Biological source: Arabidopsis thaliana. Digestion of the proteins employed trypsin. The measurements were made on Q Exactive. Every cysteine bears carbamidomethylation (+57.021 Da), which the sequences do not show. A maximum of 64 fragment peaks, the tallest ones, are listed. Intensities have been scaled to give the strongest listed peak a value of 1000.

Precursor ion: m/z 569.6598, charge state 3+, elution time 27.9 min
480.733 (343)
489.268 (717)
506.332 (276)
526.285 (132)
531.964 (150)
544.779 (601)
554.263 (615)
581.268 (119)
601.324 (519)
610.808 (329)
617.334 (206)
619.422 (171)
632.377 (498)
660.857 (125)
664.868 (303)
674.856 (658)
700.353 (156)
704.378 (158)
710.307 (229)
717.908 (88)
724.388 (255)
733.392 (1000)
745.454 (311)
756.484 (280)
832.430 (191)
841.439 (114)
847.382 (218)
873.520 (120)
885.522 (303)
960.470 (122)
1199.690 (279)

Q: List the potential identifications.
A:
#1 LKHESQVEHIFLVK, confident, 99%

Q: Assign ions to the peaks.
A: 733.392: y12++ | 489.268: y12+++ | 674.856: b11++ | 544.779: b9++ | 601.324: b10++ | 664.868: y11++ | 885.522: y7 | 756.484: y6 | 1199.690: y10 | 506.332: y4 | 724.388: y12-H2O++ | 619.422: y5 | 531.964: y13+++